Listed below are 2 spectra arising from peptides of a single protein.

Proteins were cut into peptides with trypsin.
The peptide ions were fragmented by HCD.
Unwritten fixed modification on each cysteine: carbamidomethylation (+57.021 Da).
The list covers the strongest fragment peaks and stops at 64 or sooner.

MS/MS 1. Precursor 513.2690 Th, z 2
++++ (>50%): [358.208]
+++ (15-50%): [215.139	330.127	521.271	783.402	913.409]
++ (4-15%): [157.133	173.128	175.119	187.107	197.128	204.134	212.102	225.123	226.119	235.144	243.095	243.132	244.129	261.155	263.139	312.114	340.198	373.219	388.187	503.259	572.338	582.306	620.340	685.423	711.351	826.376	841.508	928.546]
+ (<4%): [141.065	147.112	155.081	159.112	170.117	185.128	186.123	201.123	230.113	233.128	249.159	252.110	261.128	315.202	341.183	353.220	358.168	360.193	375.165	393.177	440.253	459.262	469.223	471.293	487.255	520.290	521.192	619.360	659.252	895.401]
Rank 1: ELYVYPGGK, 99%
Peak labels: 358.21: y4, 521.27: y5, 215.14: a2, 783.40: y7, 235.14: YV-28 internal, 620.34: y6, 261.16: y3, 243.13: b2, 388.19: b3-18, 204.13: y2, 212.10: PGG internal, 340.20: y4-18, 263.14: YV internal, 244.13: y3-17, 225.12: b2-18, 187.11: y2-17, 147.11: y1, 360.19: VYP internal, 341.18: y4-17, 186.12: y2-18, 375.17: YPGG internal, 487.26: b4-18, 155.08: PG internal
Likely co-fragmented peptide: ISDELMYR (2+, m/z 513.75): 175.12: y1, 201.12: b2, 469.22: y3, 582.31: y4, 711.35: y5, 826.38: y6, 913.41: y7

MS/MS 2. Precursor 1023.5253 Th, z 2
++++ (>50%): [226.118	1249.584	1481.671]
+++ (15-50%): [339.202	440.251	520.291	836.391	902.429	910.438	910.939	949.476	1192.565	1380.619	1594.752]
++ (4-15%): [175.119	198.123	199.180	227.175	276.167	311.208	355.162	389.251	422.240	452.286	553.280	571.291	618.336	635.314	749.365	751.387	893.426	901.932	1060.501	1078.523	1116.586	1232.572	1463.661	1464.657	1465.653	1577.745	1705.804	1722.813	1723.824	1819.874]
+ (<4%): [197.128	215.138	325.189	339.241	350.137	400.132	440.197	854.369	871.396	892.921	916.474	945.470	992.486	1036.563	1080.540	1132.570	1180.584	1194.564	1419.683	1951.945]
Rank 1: LLPQITMGNELSNDMLTR, 99%
Peak labels: 226.12: PQ internal, 1481.67: y13, 1249.58: y11, 339.20: LPQ internal, 1380.62: y12, 1594.75: y14, 910.94: y16^2+ isotope, 949.48: y8, 520.29: y4, 910.44: y16^2+, 836.39: y7, 902.43: y16-17^2+ isotope, 440.25: PQIT internal, 1192.57: y10, 1078.52: y9, 1819.87: y16, 198.12: PQ-28 internal, 199.18: a2, 175.12: y1, 452.29: b4, 276.17: y2, 901.93: y16-17^2+, 749.37: y6, 1060.50: y9-18, 571.29: PQITM internal, 389.25: y3, 227.18: b2, 1232.57: y11-17, 1577.75: y14-17, 1723.82: y15 isotope, 635.31: y5, 1465.65: y13-17 isotope, 1464.66: y13-17, 1463.66: y13-18, 1722.81: y15, 1705.80: y15-17, 215.14: IT internal, 1080.54: b10-17, 197.13: IT-18 internal

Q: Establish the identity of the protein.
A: Lysophospholipase (B9G79_03735, A0A1Z3N5J5, Bdellovibrio bacteriovorus).

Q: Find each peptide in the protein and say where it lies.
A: LLPQITMGNELSNDMLTR (158-175), ELYVYPGGK (248-256).

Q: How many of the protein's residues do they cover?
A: Together they cover 27 out of 283 residues (10%).